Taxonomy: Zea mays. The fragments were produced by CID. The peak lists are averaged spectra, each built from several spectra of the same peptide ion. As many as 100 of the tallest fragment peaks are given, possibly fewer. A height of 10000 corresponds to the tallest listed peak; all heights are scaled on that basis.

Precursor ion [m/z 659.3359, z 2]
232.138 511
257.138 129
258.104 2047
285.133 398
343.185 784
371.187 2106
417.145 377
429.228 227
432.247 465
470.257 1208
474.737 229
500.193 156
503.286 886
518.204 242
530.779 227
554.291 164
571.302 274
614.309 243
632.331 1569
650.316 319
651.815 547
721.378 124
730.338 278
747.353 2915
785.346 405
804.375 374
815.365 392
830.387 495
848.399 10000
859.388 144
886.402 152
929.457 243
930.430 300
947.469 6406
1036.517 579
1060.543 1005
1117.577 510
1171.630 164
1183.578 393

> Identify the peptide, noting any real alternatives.
(ac)-SAGLVTDEATVGR [very strong]

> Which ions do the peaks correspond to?
232.14: y2, 258.10: b3, 371.19: b4, 429.23: internal LVTD, 432.25: y4, 470.26: b5, 503.29: y5, 530.78: y10²⁺, 571.30: b6, 614.31: y6-H2O, 632.33: y6, 650.32: parent-H2O²⁺, 730.34: y7-NH3, 747.35: y7, 815.37: b8, 830.39: y8-H2O, 848.40: y8, 886.40: b9, 929.46: y9-H2O, 930.43: y9-NH3, 947.47: y9, 1060.54: y10, 1117.58: y11